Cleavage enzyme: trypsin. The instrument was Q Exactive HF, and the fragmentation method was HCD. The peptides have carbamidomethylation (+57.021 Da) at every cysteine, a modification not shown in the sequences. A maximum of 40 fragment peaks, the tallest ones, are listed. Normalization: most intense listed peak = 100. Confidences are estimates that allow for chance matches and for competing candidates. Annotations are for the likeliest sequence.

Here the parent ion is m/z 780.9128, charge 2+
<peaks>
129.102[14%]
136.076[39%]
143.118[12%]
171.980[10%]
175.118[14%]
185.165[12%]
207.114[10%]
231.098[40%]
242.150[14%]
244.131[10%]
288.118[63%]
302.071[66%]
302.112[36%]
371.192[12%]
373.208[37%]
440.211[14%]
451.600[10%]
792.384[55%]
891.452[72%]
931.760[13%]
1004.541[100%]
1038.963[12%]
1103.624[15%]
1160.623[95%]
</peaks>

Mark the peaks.
175.12 [y(1)]; 231.10 [b(2)]; 288.12 [b(3)]; 440.21 [b(5)-18]; 792.38 [y(7)]; 891.45 [y(8)]; 1004.54 [y(9)]; 1160.62 [y(11)]

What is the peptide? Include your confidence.
TEGIGVIVSNDTSLR
Estimated confidence: 99%

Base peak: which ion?
m/z 1004.541 represents y(9), namely the last 9 residues (IVSNDTSLR), charge 1+.

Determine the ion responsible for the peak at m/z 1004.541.
The signal at m/z 1004.541 is annotated y(9): the last 9 residues (IVSNDTSLR), charge 1+.

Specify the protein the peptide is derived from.
dextransucrase (BSQ49_11535, A0A3S6QRM1, Liquorilactobacillus hordei), residues 685 to 699.

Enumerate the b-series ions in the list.
b2 and b3.